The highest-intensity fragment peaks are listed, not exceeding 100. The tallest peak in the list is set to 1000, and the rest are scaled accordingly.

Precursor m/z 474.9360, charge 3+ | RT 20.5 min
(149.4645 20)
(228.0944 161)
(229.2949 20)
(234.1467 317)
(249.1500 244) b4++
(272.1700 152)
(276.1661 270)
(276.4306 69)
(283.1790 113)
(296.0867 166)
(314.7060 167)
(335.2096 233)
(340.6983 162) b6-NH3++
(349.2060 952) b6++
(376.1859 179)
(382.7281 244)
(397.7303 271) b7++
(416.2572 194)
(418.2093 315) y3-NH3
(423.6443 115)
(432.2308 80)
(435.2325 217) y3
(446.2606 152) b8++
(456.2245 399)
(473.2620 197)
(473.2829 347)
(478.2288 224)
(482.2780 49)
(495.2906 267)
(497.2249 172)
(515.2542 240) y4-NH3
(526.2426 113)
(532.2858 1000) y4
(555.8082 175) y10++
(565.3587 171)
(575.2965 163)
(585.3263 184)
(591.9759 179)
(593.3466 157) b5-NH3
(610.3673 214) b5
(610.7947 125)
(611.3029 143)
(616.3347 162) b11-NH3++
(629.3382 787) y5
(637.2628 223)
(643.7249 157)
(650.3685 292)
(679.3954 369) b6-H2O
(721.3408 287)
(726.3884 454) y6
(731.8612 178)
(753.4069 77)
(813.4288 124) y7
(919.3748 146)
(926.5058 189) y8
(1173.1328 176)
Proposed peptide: RRPSLSPPPPYR
Conf.: almost certain, 99%
Explained intensity: 48%
Cleavages seen: 7 of 11
Observed mass: 1421.786 Da
Order not fixed by the main ion series: P3-S4, P10-R12

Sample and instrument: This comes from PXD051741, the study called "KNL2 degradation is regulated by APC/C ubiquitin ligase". Sample origin: Arabidopsis thaliana. The sample: extract: IgG bead affinity purification, in-gel tryptic digest. The peptides come from proteins digested with trypsin. The instrument used was maXis.